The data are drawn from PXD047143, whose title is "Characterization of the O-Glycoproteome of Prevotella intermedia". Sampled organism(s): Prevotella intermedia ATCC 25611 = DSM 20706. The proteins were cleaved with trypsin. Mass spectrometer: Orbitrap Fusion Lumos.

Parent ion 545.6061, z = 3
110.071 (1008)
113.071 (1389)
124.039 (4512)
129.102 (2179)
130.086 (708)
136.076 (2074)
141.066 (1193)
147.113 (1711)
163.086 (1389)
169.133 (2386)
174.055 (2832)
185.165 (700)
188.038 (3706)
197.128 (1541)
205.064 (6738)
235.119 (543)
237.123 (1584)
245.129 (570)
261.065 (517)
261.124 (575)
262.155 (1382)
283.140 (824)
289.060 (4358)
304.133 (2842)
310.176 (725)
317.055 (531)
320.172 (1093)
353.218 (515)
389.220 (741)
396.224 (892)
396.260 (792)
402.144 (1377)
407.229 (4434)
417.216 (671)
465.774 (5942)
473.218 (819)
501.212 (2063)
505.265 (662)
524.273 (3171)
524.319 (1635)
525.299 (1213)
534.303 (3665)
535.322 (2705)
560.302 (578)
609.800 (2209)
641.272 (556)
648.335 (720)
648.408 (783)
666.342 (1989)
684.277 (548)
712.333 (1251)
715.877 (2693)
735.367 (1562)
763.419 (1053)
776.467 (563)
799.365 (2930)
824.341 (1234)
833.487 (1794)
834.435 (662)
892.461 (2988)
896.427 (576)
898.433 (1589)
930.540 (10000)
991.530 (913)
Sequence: GM[Oxidation]VLC[Trioxidation]HPGQIKPYK (prob. 0.90)
Chemical formula: C71H115N19O21S2
Intensity explained: 63%
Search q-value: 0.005
Species: Prevotella intermedia
Order not shown by the fragments: G1-M2
Annotation:
imm H	110.07
y1-H2O	129.10
y1-NH3	130.09
imm Y	136.08
b2-CH4SO	141.07
y1	147.11
b2	205.06
int. HP	235.12
int. C[Trioxidation]H-CO	261.07
int. PY	261.12
int. PGQ	283.14
int. C[Trioxidation]H	289.06
b3	304.13
y2	310.18
b4-CH4SO	353.22
y3-H2O	389.22
int. PGQI	396.22
int. LC[Trioxidation]H	402.14
y3	407.23
b4	417.22
y8²⁺	465.77
int. VLC[Trioxidation]H	501.21
p-CH4SO³⁺	524.27
int. PGQIK	524.32
y9²⁺	534.30
y4	535.32
y10²⁺	609.80
b6-CH4SO	641.27
y5	648.41
y11²⁺	666.34
y12²⁺	715.88
y6	776.47
y7	833.49
y8	930.54